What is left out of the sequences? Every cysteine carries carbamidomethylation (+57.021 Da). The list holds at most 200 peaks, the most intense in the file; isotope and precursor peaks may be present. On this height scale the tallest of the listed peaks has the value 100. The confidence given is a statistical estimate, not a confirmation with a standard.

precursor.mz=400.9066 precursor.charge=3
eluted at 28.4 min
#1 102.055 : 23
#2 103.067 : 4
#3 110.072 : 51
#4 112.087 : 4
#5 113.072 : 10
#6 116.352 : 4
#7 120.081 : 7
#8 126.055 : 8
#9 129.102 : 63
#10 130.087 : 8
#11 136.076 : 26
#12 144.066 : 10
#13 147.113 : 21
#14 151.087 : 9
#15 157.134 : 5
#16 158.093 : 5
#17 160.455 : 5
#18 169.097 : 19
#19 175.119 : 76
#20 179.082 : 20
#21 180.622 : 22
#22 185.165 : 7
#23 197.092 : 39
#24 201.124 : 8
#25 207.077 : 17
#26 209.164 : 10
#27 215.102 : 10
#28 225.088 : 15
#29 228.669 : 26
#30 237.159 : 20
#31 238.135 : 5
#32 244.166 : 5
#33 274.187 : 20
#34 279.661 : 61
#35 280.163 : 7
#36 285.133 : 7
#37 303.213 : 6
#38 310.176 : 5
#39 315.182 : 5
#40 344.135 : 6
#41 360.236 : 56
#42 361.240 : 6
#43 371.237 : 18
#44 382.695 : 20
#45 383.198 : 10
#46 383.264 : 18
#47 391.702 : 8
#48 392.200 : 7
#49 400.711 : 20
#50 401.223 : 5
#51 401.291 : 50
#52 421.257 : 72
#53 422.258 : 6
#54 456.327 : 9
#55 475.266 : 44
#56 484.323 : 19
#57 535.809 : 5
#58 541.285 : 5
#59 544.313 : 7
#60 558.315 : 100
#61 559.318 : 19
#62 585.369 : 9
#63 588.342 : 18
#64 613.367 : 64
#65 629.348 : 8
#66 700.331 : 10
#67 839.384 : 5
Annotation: 175.119 is y1 +R; 303.213 is y2 +K; 360.236 is y3 +G; 180.622 is y3++; 475.266 is y4 +D; 238.135 is y4++; 588.342 is y5 +L; 544.313 is y9++; 371.237 is b3 +IRT; 484.323 is b4 +I; 613.367 is b5 +E; 158.093 is y1-NH3; 535.809 is y9-NH3++; 456.327 is a4; 585.369 is a5; 102.055 is imm(E); 112.087 is imm(R-NH3); 361.240 is y3 isotope
Suggested sequence: IRTIELDGKR (confident)
Chemical formula: C51H93N17O16; Error: -0.5 ppm; Bonds covered: 8 of 9; Organism: Homo sapiens

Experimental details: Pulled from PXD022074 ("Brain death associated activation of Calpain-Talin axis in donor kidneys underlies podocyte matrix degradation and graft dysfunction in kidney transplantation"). The sample under study is from Homo sapiens. Conditions of this sample: run type: fraction series; material: kidney cortex biopsy, pooled; fraction: gel slice 20. Digestion enzyme: trypsin. Data acquired on Q Exactive HF.